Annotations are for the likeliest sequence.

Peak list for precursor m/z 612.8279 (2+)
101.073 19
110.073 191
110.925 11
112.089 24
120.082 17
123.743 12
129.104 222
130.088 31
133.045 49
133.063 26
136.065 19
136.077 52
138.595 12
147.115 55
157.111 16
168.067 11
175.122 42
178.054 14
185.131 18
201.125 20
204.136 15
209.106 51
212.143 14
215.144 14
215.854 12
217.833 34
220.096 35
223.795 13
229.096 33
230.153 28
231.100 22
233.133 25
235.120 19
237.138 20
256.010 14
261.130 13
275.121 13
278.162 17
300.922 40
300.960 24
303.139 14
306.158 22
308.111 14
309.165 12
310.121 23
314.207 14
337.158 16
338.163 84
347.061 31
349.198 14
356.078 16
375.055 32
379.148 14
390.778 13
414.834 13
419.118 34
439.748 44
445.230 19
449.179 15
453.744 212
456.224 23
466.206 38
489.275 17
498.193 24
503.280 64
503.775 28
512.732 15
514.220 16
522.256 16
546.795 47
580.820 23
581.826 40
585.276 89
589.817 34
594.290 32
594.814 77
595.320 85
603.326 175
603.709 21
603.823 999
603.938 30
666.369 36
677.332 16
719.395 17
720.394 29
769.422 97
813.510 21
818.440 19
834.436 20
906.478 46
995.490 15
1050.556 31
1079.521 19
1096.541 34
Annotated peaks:
110.073  imm(H)
133.063  y1
212.143  b2-H2O
220.096  y2
230.153  b2
445.230  b8-NH3(2+)
453.744  b8(2+)
456.224  y4
503.280  b9(2+)
546.795  b10(2+)
603.823  parent-H2O(2+)
666.369  y6
719.395  y7-H2O
769.422  b7
906.478  b8
995.490  y9
1079.521  y10-NH3
1096.541  y10
Top hit: KTEEAPLHVSN - 90%
Mods: none
Calculated monoisotopic mass: 1223.6146 Da
Cleavages seen: 7 of 10
Protein match: Phosphoserine aminotransferase (serC, A0AAW8R9F3)
Location: 356-366

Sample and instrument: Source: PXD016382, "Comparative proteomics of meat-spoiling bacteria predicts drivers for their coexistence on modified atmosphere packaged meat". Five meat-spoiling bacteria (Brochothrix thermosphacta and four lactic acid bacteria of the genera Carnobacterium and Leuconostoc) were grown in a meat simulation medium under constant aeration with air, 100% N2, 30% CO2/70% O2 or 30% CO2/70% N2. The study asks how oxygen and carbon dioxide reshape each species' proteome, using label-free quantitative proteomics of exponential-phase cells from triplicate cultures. The protein sample was treated with trypsin for digestion. The instrument was Q Exactive HF-X, and the fragmentation method was HCD.